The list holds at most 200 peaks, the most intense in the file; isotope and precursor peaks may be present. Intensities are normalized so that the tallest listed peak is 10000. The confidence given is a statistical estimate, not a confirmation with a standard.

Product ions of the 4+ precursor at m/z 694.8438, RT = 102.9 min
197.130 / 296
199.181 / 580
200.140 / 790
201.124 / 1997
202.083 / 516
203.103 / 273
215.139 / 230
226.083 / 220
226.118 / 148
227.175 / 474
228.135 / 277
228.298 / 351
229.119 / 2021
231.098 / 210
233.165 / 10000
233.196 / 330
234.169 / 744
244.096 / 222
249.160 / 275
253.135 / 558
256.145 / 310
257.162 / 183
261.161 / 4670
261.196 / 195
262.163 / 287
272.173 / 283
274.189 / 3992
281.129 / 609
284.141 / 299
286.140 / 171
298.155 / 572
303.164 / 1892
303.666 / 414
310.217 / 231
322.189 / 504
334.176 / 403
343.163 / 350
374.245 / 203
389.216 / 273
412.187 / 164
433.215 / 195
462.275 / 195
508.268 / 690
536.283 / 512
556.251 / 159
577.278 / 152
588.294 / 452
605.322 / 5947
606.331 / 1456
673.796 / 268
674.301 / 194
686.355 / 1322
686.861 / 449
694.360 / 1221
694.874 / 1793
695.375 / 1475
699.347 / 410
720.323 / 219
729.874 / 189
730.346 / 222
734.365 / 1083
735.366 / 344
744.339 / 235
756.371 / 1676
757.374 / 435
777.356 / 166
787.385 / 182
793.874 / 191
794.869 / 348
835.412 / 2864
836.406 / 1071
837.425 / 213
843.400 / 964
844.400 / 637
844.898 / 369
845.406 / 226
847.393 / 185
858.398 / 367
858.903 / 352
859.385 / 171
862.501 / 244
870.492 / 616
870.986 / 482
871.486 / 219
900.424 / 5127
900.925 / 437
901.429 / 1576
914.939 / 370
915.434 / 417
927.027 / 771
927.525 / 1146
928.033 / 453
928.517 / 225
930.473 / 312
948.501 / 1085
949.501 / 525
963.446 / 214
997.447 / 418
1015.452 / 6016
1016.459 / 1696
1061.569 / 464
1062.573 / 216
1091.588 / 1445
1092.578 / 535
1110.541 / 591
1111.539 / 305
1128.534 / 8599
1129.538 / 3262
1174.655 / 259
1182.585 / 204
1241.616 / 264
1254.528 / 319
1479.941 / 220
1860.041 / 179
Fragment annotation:
  201.124 a2
  229.119 b2
  303.164 y4²⁺
  303.666 y4²⁺ M+1
  322.189 y2
  334.176 int(GYL)
  343.163 b3
  412.187 b4-H2O
  462.275 int(KGYL)
  508.268 y3
  588.294 y4-NH3
  605.322 y4
  720.323 b13²⁺
  734.365 y5
  735.366 y5 M+1
  835.412 y6
  858.398 b15²⁺
  858.903 b15²⁺ M+1
  914.939 b16²⁺
  915.434 b16²⁺ M+1
  948.501 y7
  949.501 y7 M+1
  1174.655 y9
  1254.528 b11
Best hit: VENSSSDKEYDKGYLLLTEPWFR, 99%
Modifications: none
Error: +2.5 ppm
Matched intensity: 22%
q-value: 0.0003
Neutral mass: 2775.346 Da
Order not fixed by the main ion series: V1-E2, S4-D11, K12-G13, F22-R23

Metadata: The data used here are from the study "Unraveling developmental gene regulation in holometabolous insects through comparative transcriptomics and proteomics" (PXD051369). Organism of origin: Bombyx mori. Digestion: trypsin. Acquired on Orbitrap Exploris 480 with HCD.